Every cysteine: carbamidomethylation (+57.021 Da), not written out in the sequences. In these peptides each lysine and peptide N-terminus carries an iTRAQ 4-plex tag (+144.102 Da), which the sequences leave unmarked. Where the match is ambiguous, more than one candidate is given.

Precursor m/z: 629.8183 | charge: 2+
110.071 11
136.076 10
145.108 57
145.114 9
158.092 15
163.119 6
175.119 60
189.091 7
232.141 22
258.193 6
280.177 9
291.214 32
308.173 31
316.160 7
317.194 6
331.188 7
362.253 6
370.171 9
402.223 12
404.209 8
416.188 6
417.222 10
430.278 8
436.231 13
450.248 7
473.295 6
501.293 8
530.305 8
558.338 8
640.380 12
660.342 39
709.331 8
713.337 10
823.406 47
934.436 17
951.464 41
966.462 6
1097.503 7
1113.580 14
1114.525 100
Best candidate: YQYGGLNSGR (firm, 99%)
Modified residues: only the fixed ones
Monoisotopic mass: 1257.6224 Da
Error: -0.3 ppm
Matched intensity: 53%
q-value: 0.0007
Protein: Serine/threonine-protein phosphatase PP1-beta catalytic subunit (Ppp1cb, P62141)
Protein positions: 304-313
Order not fixed by the main ion series: L6-S8
Peak labels: 175.12 y1 | 232.14 y2 | 660.34 y7 | 823.41 y8 | 951.46 y9 | 308.17 b1 | 436.23 b2 | 713.34 b5 | 158.09 y1-17 | 416.19 y4-17 | 934.44 y9-17 | 280.18 a1 | 136.08 imm(Y) | 145.11 tag ion

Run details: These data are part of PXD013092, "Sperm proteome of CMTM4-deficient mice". The sample was taken from Mus musculus. Recorded for this sample: material: sperm; itraq mix: Cmtm4 knockout and wild type. The proteins underwent trypsin digestion. Instrument = Q Exactive.